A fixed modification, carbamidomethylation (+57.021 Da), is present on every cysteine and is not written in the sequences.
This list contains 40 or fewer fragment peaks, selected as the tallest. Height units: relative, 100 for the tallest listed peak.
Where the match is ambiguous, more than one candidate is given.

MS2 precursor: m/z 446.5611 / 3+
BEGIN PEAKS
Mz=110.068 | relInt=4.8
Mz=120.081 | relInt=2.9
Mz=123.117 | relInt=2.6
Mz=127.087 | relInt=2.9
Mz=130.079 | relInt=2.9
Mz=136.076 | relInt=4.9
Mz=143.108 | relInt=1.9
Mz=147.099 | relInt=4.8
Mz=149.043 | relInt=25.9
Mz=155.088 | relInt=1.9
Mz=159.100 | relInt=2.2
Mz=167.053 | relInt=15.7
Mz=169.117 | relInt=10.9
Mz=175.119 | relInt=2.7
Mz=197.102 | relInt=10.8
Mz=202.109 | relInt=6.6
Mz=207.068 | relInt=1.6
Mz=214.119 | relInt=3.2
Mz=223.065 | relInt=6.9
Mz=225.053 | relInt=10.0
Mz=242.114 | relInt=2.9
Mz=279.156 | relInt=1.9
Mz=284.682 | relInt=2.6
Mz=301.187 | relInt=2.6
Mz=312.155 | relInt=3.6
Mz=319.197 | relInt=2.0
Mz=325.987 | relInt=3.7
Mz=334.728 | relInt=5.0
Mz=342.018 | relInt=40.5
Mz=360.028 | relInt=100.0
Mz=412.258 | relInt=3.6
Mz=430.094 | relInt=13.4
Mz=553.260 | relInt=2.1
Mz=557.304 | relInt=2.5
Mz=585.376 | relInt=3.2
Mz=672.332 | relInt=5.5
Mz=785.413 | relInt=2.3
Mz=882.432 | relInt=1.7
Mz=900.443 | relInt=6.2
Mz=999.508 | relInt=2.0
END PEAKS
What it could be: {"(+26)-QSPVDIDTHTAK": 0.40}
Neutral mass: 1336.661 Da
Fragment assignments:
a1 127.087
a2 214.119
b2 242.114
y5++ 279.156
y3-H2O 301.187
y3 319.197
b5 553.260
y5 557.304
y6 672.332
y7 785.413
b8 882.432
y8 900.443
y9 999.508

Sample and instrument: Origin (species): Homo sapiens. Recorded for this sample: material: amniotic fluid. The proteins had been digested by trypsin. MS instrument: Orbitrap Exploris 480.